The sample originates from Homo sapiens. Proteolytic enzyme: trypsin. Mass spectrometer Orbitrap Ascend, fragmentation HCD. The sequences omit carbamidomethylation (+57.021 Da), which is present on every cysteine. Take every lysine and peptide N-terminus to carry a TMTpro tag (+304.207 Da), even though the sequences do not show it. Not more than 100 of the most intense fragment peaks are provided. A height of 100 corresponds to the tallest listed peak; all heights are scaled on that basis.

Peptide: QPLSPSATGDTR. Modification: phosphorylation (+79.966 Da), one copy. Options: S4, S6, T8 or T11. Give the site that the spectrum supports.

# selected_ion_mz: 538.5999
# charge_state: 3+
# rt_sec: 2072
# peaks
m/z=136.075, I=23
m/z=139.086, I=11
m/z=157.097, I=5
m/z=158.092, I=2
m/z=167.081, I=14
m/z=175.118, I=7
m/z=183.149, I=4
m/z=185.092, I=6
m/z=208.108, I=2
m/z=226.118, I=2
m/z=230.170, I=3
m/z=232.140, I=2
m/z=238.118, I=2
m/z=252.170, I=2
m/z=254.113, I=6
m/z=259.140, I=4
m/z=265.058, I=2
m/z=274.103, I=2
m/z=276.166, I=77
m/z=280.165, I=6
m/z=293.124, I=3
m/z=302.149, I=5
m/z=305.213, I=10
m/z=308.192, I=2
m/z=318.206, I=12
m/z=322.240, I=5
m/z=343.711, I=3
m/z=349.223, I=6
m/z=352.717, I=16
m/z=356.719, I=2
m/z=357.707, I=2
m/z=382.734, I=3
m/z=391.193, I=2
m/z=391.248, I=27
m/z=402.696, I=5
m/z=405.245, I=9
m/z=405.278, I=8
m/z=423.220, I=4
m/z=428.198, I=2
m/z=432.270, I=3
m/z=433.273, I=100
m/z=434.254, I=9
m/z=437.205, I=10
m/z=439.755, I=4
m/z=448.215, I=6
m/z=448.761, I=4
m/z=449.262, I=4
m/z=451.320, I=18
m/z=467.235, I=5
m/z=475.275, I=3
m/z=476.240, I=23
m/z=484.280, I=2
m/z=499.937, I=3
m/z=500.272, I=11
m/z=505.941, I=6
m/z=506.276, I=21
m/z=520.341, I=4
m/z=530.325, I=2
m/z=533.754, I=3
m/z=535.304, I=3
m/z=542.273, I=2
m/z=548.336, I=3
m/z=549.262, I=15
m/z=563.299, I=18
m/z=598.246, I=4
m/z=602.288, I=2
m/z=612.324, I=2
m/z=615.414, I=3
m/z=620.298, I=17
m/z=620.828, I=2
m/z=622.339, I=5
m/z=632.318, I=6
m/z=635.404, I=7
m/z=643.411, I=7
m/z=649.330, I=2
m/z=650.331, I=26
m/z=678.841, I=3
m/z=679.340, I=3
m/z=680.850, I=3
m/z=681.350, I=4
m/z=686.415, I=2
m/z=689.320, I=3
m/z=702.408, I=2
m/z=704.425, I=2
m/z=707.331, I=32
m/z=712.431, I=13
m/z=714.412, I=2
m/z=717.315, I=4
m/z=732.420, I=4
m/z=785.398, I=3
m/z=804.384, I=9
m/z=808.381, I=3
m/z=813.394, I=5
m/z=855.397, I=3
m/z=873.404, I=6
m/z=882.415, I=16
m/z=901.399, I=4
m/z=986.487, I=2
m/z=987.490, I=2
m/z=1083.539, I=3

The site that agrees with y8++ at 402.696, y7 at 707.331 and y8 at 804.384 is S4 and not S6. When tested against y5 at 549.262, y6 at 620.298 and y7 at 707.331, the placement at S4 holds and the placement at T8 does not. The site that agrees with y2 at 276.166, y6 at 620.298 and y7 at 707.331 is S4 and not T11. Site assignment: S4 (QPLS(ph)PSATGDTR).

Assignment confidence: 99%
Ion assignments: {"157.097": "int PS-CO", "158.092": "y1-NH3", "167.081": "int PS-H2O", "175.118": "y1", "185.092": "int PS", "259.140": "y2-NH3", "265.058": "int S(ph)P", "274.103": "int TGD", "276.166": "y2", "305.213": "tag ion", "391.193": "y3", "402.696": "y8++", "405.278": "a1", "433.273": "b1", "437.205": "y9-H3PO4++", "448.215": "y4", "505.941": "prec-H3PO4+++", "530.325": "b2", "542.273": "y11-H3PO4++", "549.262": "y5", "602.288": "y6-H2O", "615.414": "a3", "620.298": "y6", "643.411": "b3", "689.320": "y7-H2O", "707.331": "y7", "712.431": "b4-H3PO4", "804.384": "y8", "873.404": "y9-H3PO4", "986.487": "y10-H3PO4", "987.490": "y10-H3PO4 isotope", "1083.539": "y11-H3PO4"}